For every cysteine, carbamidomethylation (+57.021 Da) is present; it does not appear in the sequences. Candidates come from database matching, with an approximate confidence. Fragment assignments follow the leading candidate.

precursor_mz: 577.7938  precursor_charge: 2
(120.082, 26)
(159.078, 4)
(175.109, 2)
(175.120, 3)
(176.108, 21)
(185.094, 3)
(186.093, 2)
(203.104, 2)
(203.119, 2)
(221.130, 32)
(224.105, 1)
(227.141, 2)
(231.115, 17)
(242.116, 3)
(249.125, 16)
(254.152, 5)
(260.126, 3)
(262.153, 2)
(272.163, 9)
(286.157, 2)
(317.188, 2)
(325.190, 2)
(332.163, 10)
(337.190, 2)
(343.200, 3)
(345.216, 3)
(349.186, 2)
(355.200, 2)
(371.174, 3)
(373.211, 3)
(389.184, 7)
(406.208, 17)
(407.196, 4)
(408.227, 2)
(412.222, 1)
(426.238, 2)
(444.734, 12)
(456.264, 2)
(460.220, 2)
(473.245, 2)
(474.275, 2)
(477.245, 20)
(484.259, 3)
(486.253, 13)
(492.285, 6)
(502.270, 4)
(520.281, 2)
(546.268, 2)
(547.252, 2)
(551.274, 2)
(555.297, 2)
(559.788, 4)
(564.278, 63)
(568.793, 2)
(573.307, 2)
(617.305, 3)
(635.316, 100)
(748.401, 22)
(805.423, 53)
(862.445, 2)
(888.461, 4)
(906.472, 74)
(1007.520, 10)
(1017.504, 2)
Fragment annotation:
y1 175.120
y2 262.153
y3 349.186
y4 406.208
y5 477.245
y6 564.278
y7 635.316
y8 748.401
y9 805.423
y10 906.472
y11 1007.520
b2 249.125
b4 407.196
b5 520.281
y5-NH3 460.220
y6-H2O 546.268
y6-NH3 547.252
y7-H2O 617.305
y10-H2O 888.461
y10-H2O++ 444.734
b2-H2O 231.115
b3-H2O 332.163
b4-H2O 389.184
b5-H2O 502.270
b6-H2O 573.307
a2 221.130
a5 492.285
precursor-H2O++ 568.793
int(TG) 159.078
int(TT-CO) 175.109
int(TT-H2O) 185.094
int(TT) 203.104
int(TTG-H2O) 242.116
int(TGL-H2O) 254.152
int(TTG) 260.126
int(TGL) 272.163
int(TGLA) 343.200
int(TTGL) 373.211
imm. F 120.082
Candidate peptides:
1. FTTGLASAGSSR (near certain)
Modified residues: none
Molecular formula: C48H79N15O18
Theoretical neutral mass: 1153.5728 Da
Precursor error: +0.3 ppm
Bonds covered: 11 of 11
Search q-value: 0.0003
Protein match: S-layer protein (KsCSTR_09970, A0A6G7GLF5)
Peptide ends: one end was not made by the enzyme
Residues the ladder does not order: none

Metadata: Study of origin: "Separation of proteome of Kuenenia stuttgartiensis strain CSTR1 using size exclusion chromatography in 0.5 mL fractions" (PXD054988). Sampled organism(s): Candidatus Kuenenia stuttgartensis. Conditions of this sample: run type: fraction series; strain: CSTR1; material: cell extract; extract: size exclusion fraction F3 (0.5 mL); fraction: F3. Protease: trypsin. Acquired on Orbitrap Fusion with HCD.